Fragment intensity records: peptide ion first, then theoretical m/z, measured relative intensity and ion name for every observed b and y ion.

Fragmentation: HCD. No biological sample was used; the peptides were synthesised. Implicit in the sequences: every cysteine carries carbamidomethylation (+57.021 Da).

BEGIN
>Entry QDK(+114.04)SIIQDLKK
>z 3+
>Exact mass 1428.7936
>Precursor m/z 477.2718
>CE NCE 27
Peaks
(147.113,120) "y1"
(194.650,10) "y3^2"
(244.093,70) "b2"
(275.208,100) "y2"
(316.192,90) "y5^2"
(343.677,20) "b5^2"
(372.734,250) "y6^2"
(388.292,140) "y3"
(400.219,20) "b6^2"
(429.276,30) "y7^2"
(472.792,40) "y8^2"
(486.231,30) "b3"
(503.319,400) "y4"
(521.762,20) "b8^2"
(573.263,30) "b4"
(593.861,80) "y9^2"
(631.377,1000) "y5"
(642.351,40) "b10^2"
(686.347,130) "b5"
(744.461,500) "y6"
(799.431,30) "b6"
(857.545,20) "y7"
(944.578,30) "y8"
END

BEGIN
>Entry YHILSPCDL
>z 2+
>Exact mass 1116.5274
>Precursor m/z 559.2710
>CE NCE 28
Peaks
(132.102,560) "y1"
(247.129,630) "y2"
(301.130,460) "b2"
(356.195,80) "b6^2"
(407.159,110) "y3"
(414.214,640) "b3"
(436.210,40) "b7^2"
(493.724,50) "b8^2"
(504.212,530) "y4"
(527.298,420) "b4"
(591.244,120) "y5"
(614.330,1000) "b5"
(711.382,100) "b6"
(871.413,360) "b7"
(986.440,450) "b8"
END

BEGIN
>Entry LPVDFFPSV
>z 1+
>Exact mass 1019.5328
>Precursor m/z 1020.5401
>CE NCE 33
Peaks
(205.118,140) "y2"
(211.144,390) "b2"
(302.171,1000) "y3"
(310.213,130) "b3"
(425.239,950) "b4"
(449.239,350) "y4"
(572.308,680) "b5"
(719.376,270) "b6"
END

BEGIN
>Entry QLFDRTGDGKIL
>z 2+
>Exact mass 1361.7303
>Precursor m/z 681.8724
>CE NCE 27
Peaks
(132.102,180) "y1"
(242.150,170) "b2"
(245.186,310) "y2"
(389.218,30) "b3"
(430.302,130) "y4"
(559.783,290) "b10^2"
(616.325,1000) "b11^2"
(660.346,40) "b5"
(859.500,40) "y8"
(933.442,190) "b8"
(990.464,120) "b9"
(1118.559,270) "b10"
(1121.595,170) "y10"
END

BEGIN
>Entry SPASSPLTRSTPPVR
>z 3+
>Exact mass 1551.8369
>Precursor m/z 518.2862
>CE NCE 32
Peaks
(175.119,70) "y1"
(185.092,180) "b2"
(256.129,90) "b3"
(343.161,20) "b4"
(468.293,40) "y4"
(513.806,10) "y9^2"
(562.333,230) "y10^2"
(605.849,230) "y11^2"
(649.365,740) "y12^2"
(656.373,20) "y6"
(684.883,1000) "y13^2"
(689.870,20) "b14^2"
(733.410,70) "y14^2"
END

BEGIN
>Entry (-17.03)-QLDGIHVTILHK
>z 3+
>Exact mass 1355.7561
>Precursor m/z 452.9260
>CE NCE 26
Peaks
(147.113,100) "y1"
(225.123,300) "b2"
(284.172,90) "y2"
(306.197,10) "y5^2"
(340.150,110) "b3"
(397.172,40) "b4"
(397.256,80) "y3"
(424.261,370) "y7^2"
(480.803,80) "y8^2"
(509.314,640) "y9^2"
(566.827,1000) "y10^2"
(611.388,130) "y5"
(647.315,20) "b6"
(710.456,100) "y6"
(746.383,20) "b7"
(847.515,40) "y7"
END

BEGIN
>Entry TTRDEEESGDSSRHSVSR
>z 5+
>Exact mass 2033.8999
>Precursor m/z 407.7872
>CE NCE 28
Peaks
(175.119,80) "y1"
(203.103,30) "b2"
(237.619,30) "b4^2"
(262.151,210) "y2"
(302.140,70) "b5^2"
(305.830,160) "y8^3"
(344.172,20) "y9^3"
(361.219,110) "y3"
(363.179,170) "y10^3"
(371.209,60) "y6^2"
(392.190,300) "y11^3"
(414.725,170) "y7^2"
(448.251,240) "y4"
(458.241,900) "y8^2"
(474.231,150) "b4"
(484.206,30) "b13^3"
(515.755,580) "y9^2"
(544.266,1000) "y10^2"
(587.782,960) "y11^2"
(603.273,260) "b5"
(652.303,140) "y12^2"
(732.316,160) "b6"
(861.358,30) "b7"
END

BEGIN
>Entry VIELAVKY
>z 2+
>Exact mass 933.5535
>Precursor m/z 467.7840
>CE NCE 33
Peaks
(182.081,140) "y1"
(213.160,540) "b2"
(240.644,10) "y4^2"
(310.176,1000) "y2"
(342.202,170) "b3"
(409.245,240) "y3"
(455.286,30) "b4"
(480.282,240) "y4"
(526.324,70) "b5"
(593.366,250) "y5"
(722.408,580) "y6"
(835.492,130) "y7"
END

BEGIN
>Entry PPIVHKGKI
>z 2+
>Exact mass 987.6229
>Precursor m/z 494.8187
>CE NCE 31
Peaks
(132.102,110) "y1"
(195.113,80) "b2"
(260.197,80) "y2"
(291.690,10) "y5^2"
(308.197,100) "b3"
(317.218,110) "y3"
(336.713,50) "b6^2"
(341.224,50) "y6^2"
(365.224,80) "b7^2"
(397.766,40) "y7^2"
(407.265,80) "b4"
(429.271,450) "b8^2"
(445.313,190) "y4"
(446.292,1000) "y8^2"
(544.324,120) "b5"
(582.372,230) "y5"
(672.419,140) "b6"
(681.441,340) "y6"
(729.441,70) "b7"
(794.525,200) "y7"
(857.536,20) "b8"
(891.577,490) "y8"
END

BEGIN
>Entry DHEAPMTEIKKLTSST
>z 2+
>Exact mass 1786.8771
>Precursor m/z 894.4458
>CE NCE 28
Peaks
(207.098,20) "y2"
(253.093,690) "b2"
(294.130,10) "y3"
(382.136,870) "b3"
(395.177,30) "y4"
(453.173,1000) "b4"
(508.261,30) "y5"
(550.226,30) "b5"
(636.356,130) "y6"
(640.819,60) "b11^2"
(668.363,70) "y12^2"
(681.266,50) "b6"
(697.361,140) "b12^2"
(703.882,70) "y13^2"
(747.885,190) "b13^2"
(764.451,100) "y7"
(768.403,120) "y14^2"
(791.401,150) "b14^2"
(834.917,190) "b15^2"
(836.932,370) "y15^2"
(911.356,70) "b8"
(1024.440,80) "b9"
(1107.626,40) "y10"
(1152.535,30) "b10"
(1238.666,20) "y11"
(1280.630,40) "b11"
(1335.719,450) "y12"
(1393.714,20) "b12"
(1406.756,110) "y13"
(1535.799,30) "y14"
END

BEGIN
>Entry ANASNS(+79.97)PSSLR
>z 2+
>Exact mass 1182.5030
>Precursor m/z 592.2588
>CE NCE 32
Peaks
(175.119,210) "y1"
(186.087,820) "b2"
(257.124,260) "b3"
(280.164,20) "y5^2"
(288.203,90) "y2"
(344.156,50) "b4"
(375.235,110) "y3"
(420.684,20) "y7^2"
(458.199,10) "b5"
(462.267,80) "y4"
(464.200,60) "y8^2"
(499.719,50) "y9^2"
(556.740,20) "y10^2"
(559.320,1000) "y5"
(726.318,110) "y6"
(840.361,160) "y7"
(927.393,330) "y8"
(998.430,220) "y9"
END